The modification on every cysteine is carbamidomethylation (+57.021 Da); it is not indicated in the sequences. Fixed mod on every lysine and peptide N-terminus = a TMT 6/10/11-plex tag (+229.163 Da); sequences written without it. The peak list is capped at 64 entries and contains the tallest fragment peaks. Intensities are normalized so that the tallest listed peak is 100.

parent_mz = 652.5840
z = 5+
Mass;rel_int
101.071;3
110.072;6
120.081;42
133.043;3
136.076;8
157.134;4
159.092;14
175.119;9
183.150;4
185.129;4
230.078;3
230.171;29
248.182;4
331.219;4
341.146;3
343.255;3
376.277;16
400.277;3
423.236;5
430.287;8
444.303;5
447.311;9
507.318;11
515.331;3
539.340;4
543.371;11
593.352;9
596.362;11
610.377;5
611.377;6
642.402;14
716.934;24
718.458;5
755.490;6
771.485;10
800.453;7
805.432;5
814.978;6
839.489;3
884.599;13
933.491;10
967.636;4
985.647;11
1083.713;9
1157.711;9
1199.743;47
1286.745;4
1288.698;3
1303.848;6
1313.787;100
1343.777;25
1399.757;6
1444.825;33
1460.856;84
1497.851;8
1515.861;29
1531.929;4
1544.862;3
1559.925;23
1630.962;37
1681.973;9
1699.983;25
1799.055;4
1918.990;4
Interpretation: TVPKTVDNFVALATGEKGFGYK
ID confidence: confident
Precursor mass error: +0.0 ppm
Protein match: Peptidyl-prolyl cis-trans isomerase B (PPIB, P23284)
Location: 68-89
Neutral mass: 3257.884 Da
Matched peaks: y1 = 376.28, y2 = 539.34, y3 = 596.36, y5 = 800.45, y6 = 1157.71, y7 = 1286.75, y8 = 1343.78, y9 = 1444.83, y10 = 1515.86, y11^2 = 814.98, y12 = 1699.98, y13 = 1799.06, b1 = 331.22, b2 = 430.29, b4 = 884.60, b5 = 985.65, b7 = 1199.74, b8 = 1313.79, b9 = 1460.86, b10 = 1559.93, b11 = 1630.96, b18^3 = 839.49, y10-H2O = 1497.85, y12-H2O = 1681.97, b5-H2O = 967.64, a10 = 1531.93, int. AL-CO = 157.13, int. AL = 185.13, int. DN = 230.08, F immonium = 120.08, Y immonium = 136.08, intact tag = 230.17

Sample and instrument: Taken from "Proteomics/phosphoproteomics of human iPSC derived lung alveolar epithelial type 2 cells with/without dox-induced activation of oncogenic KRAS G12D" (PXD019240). Source species: Homo sapiens. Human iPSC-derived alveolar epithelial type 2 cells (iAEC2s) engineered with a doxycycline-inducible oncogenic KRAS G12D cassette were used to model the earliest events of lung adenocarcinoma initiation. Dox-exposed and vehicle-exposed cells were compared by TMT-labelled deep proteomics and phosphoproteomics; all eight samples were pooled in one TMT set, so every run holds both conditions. Sample conditions: strain: iPSC line with NKX2-1 GFP and SFTPC tdTomato reporters; material: iPSC-derived alveolar epithelial type 2 cells; genotype: doxycycline-inducible KRAS G12D in AAVS1; extract: whole proteome; tmt mix: doxycycline vs vehicle. Cleaved with trypsin. Instrument of acquisition: Q Exactive HF-X. Multiply charged fragments may be listed at their singly charged m/z, since the data were charge-deconvoluted.